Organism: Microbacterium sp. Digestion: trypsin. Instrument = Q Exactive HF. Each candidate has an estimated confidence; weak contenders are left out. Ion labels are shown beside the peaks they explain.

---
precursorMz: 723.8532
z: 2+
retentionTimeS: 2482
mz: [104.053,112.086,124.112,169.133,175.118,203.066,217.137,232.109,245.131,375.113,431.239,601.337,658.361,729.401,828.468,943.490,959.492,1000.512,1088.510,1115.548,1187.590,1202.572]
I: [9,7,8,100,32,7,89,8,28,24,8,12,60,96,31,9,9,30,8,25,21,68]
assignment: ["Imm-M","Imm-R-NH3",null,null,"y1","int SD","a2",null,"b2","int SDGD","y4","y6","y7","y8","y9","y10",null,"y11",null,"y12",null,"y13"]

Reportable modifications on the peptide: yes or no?
No.

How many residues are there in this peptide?
The peptide has 15 residues.

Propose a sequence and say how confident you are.
LMSDGDVAGGINAAR
Confidence in the match: 0.99

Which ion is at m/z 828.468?
The ion y9 accounts for m/z 828.468: the last 9 residues (VAGGINAAR), charge 1+.